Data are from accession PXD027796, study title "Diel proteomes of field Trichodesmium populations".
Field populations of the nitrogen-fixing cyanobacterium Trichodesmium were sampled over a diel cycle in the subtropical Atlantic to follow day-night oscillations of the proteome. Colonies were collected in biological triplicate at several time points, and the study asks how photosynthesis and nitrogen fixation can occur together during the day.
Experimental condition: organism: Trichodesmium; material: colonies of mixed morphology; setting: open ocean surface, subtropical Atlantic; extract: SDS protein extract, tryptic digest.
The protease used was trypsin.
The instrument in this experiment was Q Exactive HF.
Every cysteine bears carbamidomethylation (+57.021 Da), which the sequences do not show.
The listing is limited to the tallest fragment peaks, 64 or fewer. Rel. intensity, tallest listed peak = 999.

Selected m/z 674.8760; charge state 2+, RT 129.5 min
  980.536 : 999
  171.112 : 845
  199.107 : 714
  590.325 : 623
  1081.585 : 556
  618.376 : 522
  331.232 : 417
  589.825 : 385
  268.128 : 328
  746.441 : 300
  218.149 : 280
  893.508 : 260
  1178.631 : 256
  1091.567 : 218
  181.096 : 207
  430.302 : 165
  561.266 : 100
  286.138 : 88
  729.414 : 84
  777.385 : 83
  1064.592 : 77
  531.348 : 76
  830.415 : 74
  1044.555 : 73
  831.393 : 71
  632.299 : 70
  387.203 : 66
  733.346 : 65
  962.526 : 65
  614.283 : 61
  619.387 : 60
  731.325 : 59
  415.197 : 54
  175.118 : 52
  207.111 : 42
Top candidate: GIPTSFQSTVLAK (prob. 0.99)
PTMs: none; Error: -1.8 ppm; Intensity explained: 79%; Precursor neutral mass: 1347.737 Da; Residues whose order the peaks leave open: G1-I2, A12-K13
Interpreted peaks:
* 980.54 = y_9
* 171.11 = b_2
* 199.11 = internal PT
* 1081.59 = y_10
* 618.38 = y_6
* 331.23 = y_3
* 589.83 = y_11++
* 268.13 = internal PTS-H2O
* 746.44 = y_7
* 218.15 = y_2
* 893.51 = y_8
* 1178.63 = y_11
* 181.10 = internal PT-H2O
* 430.30 = y_4
* 561.27 = internal PTSFQ
* 286.14 = internal PTS
* 729.41 = y_7-NH3
* 531.35 = y_5
* 962.53 = y_9-H2O